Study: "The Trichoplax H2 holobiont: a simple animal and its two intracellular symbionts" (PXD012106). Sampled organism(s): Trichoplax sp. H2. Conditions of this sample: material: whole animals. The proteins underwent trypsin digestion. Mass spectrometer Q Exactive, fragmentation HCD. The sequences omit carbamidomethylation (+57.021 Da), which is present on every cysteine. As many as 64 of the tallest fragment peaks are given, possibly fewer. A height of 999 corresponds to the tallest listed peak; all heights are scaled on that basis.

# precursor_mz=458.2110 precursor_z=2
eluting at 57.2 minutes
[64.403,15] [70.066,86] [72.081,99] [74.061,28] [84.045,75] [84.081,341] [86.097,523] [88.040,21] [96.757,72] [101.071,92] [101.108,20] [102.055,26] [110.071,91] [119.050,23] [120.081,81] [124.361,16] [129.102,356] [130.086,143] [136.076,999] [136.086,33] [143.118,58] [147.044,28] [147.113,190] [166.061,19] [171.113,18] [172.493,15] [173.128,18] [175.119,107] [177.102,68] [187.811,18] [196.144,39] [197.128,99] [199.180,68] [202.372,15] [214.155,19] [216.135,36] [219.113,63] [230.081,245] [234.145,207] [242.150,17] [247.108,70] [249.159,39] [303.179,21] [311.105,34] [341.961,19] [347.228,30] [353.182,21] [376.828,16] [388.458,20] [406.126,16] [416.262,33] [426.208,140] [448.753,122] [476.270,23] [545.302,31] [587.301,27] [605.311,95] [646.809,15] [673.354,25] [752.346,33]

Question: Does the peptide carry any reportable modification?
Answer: Yes. Modification list: oxidation on M2.

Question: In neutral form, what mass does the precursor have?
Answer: With 1.00728 as the proton mass, (m/z − 1.00728) × 2 = 914.407 Da.

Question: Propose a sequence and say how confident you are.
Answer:
- YM[+15.9949]EEISK - high

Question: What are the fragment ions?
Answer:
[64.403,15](?) [70.066,86](?) [72.081,99](?) [74.061,28](?) [84.045,75](Imm-E-H2O) [84.081,341](Imm-K-NH3) [86.097,523](Imm-L/I) [88.040,21](?) [96.757,72](?) [101.071,92](?) [101.108,20](Imm-K) [102.055,26](Imm-E) [110.071,91](?) [119.050,23](?) [120.081,81](?) [124.361,16](?) [129.102,356](y1-H2O) [130.086,143](y1-NH3) [136.076,999](Imm-Y) [136.086,33](?) [143.118,58](?) [147.044,28](?) [147.113,190](y1) [166.061,19](?) [171.113,18](?) [172.493,15](?) [173.128,18](?) [175.119,107](?) [177.102,68](?) [187.811,18](?) [196.144,39](?) [197.128,99](?) [199.180,68](?) [202.372,15](?) [214.155,19](?) [216.135,36](y2-H2O) [219.113,63](?) [230.081,245](?) [234.145,207](y2) [242.150,17](?) [247.108,70](b2-CH4SO) [249.159,39](?) [303.179,21](?) [311.105,34](b2) [341.961,19](?) [347.228,30](y3) [353.182,21](?) [376.828,16](?) [388.458,20](?) [406.126,16](internal-M[+15.9949]EE) [416.262,33](?) [426.208,140](p-CH4SO^2) [448.753,122](?) [476.270,23](y4) [545.302,31](?) [587.301,27](y5-H2O) [605.311,95](y5) [646.809,15](?) [673.354,25](?) [752.346,33](y6)

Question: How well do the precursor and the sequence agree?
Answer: Compared with the calculated m/z (458.2100), the error amounts to +2.1 ppm.